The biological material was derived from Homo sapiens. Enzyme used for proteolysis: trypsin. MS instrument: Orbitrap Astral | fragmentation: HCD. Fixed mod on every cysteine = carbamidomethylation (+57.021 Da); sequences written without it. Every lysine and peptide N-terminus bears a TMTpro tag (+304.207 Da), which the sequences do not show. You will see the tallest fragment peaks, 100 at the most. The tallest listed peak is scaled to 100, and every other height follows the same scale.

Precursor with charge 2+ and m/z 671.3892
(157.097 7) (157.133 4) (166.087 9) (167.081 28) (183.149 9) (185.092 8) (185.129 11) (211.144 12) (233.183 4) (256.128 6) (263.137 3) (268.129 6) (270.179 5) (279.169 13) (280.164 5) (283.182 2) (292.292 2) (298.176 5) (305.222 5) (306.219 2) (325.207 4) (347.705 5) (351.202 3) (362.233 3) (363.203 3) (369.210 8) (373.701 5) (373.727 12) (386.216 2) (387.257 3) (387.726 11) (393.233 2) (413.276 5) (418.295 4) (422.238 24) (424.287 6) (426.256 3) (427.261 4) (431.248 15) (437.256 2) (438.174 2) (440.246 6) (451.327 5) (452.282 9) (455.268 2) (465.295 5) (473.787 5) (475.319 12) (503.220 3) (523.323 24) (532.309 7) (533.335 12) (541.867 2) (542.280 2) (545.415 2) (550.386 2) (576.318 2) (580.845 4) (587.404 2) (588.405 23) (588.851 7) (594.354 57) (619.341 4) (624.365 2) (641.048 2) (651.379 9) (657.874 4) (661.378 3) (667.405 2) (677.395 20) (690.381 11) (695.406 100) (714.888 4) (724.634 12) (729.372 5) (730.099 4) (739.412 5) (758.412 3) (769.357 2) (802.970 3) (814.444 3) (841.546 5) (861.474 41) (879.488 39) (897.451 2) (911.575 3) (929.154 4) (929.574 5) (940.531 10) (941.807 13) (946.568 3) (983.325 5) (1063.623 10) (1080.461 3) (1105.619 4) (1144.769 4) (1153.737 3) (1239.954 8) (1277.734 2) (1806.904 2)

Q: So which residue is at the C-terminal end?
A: Phenylalanine, F.

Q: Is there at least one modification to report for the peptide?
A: Modifications to report: none.

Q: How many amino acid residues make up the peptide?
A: A total of 10 residues.

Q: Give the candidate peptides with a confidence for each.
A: FAATPSLALF - almost certain, 99%

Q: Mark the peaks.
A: [(695.406, "b4"), (594.354, "b3"), (861.474, "b6-H2O"), (879.488, "b6"), (167.081, "internal PS-H2O"), (523.323, "b2"), (677.395, "b4-H2O"), (279.169, "y2"), (185.129, "internal LA"), (1063.623, "b8"), (452.282, "b1"), (166.087, "y1"), (369.210, "internal PSLA"), (185.092, "internal PS"), (532.309, "y5-H2O"), (157.097, "internal PS-CO"), (424.287, "a1"), (280.164, "internal PSL-H2O"), (298.176, "internal PSL"), (157.133, "internal LA-CO"), (667.405, "a4")]

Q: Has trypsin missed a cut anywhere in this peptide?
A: None present.

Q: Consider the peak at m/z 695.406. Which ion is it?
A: Assignment for m/z 695.406: b4, i.e. the first 4 residues (FAAT), charge 1+.